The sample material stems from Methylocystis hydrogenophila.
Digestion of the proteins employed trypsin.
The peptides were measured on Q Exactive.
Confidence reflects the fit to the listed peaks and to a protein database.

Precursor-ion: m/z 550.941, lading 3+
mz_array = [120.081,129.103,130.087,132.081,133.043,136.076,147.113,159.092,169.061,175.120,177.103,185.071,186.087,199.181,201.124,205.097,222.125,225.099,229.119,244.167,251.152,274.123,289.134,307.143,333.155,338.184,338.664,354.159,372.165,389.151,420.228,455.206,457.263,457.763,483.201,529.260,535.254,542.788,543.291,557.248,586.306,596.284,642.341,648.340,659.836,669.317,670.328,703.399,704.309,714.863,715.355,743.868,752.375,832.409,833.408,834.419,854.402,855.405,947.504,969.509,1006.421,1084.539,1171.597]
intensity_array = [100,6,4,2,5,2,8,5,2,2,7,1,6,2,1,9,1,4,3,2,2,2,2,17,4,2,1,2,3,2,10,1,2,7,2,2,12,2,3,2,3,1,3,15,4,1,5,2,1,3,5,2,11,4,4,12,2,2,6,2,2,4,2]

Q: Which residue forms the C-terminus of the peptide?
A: The residue is lysine (K).

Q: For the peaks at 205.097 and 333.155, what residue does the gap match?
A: The spacing comes out at 128.058. That corresponds to glutamine (Q), residue mass 128.059.

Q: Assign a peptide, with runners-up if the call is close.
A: FGQFSHLWIDLC(cam)K (high, 99%)

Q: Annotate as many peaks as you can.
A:
147.113	y(1)
307.143	y(2)
420.228	y(3)
535.254	y(4)
648.340	y(5)
834.419	y(6)
947.504	y(7)
542.788	y(8)++
1171.597	y(9)
586.306	y(9)++
659.836	y(10)++
752.375	y(12)++
205.097	b(2)
333.155	b(3)
704.309	b(6)
129.103	y(1)-H2O
130.087	y(1)-NH3
289.134	y(2)-H2O
714.863	y(11)-H2O++
715.355	y(11)-NH3++
743.868	y(12)-NH3++
177.103	a(2)
186.087	int. GQ
201.124	int. ID-CO
225.099	int. SH
229.119	int. ID
251.152	int. HL
274.123	int. LC(cam)
338.184	int. SHL
354.159	int. FSH-H2O
372.165	int. FSH
389.151	int. DLC(cam)
120.081	imm F
133.043	imm C(cam)
159.092	imm W

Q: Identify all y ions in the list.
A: y1, y2, y3, y4, y5, y6, y7, y8, y9, y10 and y12.